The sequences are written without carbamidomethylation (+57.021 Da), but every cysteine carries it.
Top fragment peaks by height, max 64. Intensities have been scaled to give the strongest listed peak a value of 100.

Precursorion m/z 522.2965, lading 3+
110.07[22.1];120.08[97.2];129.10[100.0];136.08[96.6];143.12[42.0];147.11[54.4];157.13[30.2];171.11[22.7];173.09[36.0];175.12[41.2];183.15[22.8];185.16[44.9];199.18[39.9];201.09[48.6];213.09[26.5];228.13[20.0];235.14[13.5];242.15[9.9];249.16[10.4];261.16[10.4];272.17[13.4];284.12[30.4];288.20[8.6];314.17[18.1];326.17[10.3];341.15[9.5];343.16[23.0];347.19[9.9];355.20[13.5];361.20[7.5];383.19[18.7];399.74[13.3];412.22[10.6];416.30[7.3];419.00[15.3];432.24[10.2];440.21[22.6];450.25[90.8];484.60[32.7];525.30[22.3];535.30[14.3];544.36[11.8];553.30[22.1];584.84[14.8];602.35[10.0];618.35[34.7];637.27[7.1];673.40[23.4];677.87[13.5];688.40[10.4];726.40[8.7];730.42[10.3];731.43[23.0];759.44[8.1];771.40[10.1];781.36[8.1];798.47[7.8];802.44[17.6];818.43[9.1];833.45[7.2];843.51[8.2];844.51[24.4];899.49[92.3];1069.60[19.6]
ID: LPDAVGIPEEQLRK (confidence 99%)
Elemental formula: C69H117N19O22 | Intensity explained: 44% | Specificity: one end was not made by the enzyme | Residues whose order the peaks leave open: L12-R13
Assigned peaks: 129.10 = y(1)-H2O; 147.11 = y(1); 183.15 = a(2); 228.13 = AVG internal; 284.12 = PDA internal; 326.17 = b(3); 343.16 = DAVG internal; 383.19 = PDAV internal; 416.30 = y(3); 440.21 = PDAVG internal; 450.25 = y(7) 2+; 484.60 = y(13) 3+; 525.30 = a(6); 535.30 = y(9) 2+; 544.36 = y(4); 553.30 = b(6); 584.84 = y(10) 2+; 673.40 = y(5); 677.87 = y(12) 2+; 726.40 = y(13) 2+; 802.44 = y(6); 899.49 = y(7); 1069.60 = y(9)

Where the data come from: Digestion was done with trypsin. Acquired on Q Exactive HF.